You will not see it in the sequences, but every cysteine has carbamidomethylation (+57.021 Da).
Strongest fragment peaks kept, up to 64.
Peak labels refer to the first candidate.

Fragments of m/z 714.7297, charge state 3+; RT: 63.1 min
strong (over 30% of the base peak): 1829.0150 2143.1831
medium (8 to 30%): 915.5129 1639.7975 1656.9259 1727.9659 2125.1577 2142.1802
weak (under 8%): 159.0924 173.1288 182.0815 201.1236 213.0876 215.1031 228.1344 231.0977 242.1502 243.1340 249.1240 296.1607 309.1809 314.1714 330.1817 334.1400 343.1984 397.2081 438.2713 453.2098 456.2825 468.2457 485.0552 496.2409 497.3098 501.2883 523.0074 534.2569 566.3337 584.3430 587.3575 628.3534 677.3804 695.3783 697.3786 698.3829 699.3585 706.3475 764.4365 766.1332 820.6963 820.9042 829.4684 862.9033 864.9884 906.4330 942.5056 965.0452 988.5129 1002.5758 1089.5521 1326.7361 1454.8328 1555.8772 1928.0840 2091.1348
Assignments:
- y5++, 309.1809
- y8++, 501.2883
- y11, 1326.7361
- y12, 1454.8328
- y13, 1555.8772
- y14, 1656.9259
- y15, 1727.9659
- y16, 1829.0150
- y17, 1928.0840
- b2, 215.1031
- b3, 314.1714
- b9, 915.5129
- y2-H2O, 243.1340
- b3-H2O, 296.1607
- b4-H2O, 397.2081
- b5-H2O, 468.2457
- precursor, 2142.1802
Leading candidate: (+42.01)-ATVTATTKVPEIRDVTRIE, 0.99
PTMs: acetylation on the N-terminus | Molecular formula: C92H160N26O32 | Theoretical neutral mass: 2141.1692 Da | Mass error: -0.9 ppm | Cleavages seen: 10 of 18 | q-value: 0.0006

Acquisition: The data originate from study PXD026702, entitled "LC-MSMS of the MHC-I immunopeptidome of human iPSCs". The sample was taken from Homo sapiens. Sample details: strain: Fibro-iPSC; material: cells; treatment: untreated; extract: MHC class I immunoprecipitation (W6/32). Peptides analyzed as is, no protease digest. Mass spectrometer used: Q Exactive HF.